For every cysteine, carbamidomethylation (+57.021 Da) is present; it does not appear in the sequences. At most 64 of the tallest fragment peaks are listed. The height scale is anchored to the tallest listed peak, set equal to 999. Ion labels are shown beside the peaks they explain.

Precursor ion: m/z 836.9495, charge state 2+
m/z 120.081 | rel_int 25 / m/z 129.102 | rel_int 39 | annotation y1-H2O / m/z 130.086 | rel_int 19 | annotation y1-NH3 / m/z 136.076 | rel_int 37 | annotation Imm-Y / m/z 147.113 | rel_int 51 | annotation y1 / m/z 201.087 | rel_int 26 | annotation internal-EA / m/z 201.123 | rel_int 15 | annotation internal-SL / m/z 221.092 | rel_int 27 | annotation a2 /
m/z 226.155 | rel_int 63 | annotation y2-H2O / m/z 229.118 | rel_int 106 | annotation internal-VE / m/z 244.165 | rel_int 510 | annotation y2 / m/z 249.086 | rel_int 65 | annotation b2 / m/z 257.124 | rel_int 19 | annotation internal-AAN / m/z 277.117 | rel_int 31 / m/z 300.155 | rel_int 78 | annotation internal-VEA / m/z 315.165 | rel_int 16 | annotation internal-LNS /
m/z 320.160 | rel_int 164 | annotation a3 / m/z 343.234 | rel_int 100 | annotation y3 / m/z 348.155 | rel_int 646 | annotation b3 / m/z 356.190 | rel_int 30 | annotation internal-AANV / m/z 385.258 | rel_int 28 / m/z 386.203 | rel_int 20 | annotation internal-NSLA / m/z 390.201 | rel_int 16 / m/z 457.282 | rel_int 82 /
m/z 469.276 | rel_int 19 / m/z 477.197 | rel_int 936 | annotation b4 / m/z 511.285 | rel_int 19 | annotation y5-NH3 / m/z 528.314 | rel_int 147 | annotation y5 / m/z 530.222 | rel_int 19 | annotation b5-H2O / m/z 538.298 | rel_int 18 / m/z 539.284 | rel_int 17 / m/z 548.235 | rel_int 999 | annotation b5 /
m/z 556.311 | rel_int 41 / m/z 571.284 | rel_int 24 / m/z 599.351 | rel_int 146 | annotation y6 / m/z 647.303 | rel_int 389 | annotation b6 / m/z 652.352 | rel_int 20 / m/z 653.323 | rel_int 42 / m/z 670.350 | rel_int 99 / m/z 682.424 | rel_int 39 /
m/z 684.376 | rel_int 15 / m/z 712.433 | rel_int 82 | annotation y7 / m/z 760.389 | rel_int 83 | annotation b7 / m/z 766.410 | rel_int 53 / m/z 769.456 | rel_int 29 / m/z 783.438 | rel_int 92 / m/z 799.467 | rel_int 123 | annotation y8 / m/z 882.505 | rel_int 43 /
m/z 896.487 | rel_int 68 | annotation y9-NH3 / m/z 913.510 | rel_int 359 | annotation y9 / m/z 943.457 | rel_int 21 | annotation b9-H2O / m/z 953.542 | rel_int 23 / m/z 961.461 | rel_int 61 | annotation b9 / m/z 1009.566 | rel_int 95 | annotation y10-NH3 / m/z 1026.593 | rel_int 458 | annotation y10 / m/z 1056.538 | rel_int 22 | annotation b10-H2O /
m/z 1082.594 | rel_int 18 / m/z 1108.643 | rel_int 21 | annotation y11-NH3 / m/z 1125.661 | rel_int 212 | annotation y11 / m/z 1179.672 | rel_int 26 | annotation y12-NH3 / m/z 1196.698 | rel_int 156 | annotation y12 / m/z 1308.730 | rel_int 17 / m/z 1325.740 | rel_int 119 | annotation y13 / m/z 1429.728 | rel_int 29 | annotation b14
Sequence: (+27.99)-GYVEAVLNSLAANVPK (confidence 90%)
Chemical formula: C75H121N19O24
Calculated monoisotopic mass: 1671.8832 Da
Precursor error: +0.8 ppm
Matched intensity: 89%
Bonds covered: 13 of 15
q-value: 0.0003
Neutral mass: 1671.884 Da

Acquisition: The sample was prepared from Arabidopsis thaliana. Sample conditions: strain: Col-0; material: root; treatment: biotin 150 µM, 1 h; extract: streptavidin pull-down of biotinylated proteins. Digestion was done with trypsin. Note that the instrument was Q Exactive HF. Processing: isotope clusters collapsed and converted to charge 1; other peaks left as measured.